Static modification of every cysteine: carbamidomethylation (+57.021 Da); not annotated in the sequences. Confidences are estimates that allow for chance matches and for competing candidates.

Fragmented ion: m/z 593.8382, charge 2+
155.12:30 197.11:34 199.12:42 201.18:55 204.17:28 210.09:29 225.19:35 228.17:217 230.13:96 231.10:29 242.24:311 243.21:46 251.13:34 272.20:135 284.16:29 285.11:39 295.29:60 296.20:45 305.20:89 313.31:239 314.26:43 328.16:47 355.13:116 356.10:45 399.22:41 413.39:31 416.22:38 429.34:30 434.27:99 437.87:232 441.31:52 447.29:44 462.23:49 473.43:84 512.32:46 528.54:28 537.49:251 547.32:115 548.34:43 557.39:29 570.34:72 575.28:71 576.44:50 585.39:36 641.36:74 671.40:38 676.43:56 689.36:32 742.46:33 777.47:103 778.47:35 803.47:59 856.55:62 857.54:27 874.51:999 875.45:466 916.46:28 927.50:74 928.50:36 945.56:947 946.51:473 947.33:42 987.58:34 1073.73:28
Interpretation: LKAPTEIETGK
Certainty: high
Runners-up: none
Mass error: +1.1 ppm
Matched intensity: 70%
Neutral mass: 1185.662 Da
Residues whose order the peaks leave open: G10-K11
What each peak is:
  204.17 y2
  305.20 y3
  434.27 y4
  547.32 y5
  676.43 y6
  777.47 y7
  874.51 y8
  437.87 y8^2
  945.56 y9
  473.43 y9^2
  1073.73 y10
  537.49 y10^2
  242.24 b2
  313.31 b3
  416.22 y4-18
  856.55 y8-18
  927.50 y9-18
  225.19 b2-17
  295.29 b3-18
  548.34 y5 M+1
  778.47 y7 M+1
  875.45 y8 M+1
  946.51 y9 M+1

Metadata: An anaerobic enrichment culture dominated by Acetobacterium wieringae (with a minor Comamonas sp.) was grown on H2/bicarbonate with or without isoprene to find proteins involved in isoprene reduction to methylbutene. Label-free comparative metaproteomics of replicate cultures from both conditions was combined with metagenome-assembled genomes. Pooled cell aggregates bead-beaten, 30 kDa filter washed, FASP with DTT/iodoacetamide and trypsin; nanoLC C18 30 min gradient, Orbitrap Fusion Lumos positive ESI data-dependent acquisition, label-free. Recorded for this sample: organism: enrichment culture (Acetobacterium wieringae and Comamonas sp.); material: cells; medium: H2/bicarbonate minimal medium; treatment: isoprene; time: 10 days. The protease here was trypsin. Setup: Orbitrap Fusion Lumos, HCD. Fragments were measured at unit resolution, so match them within 0.5 m/z.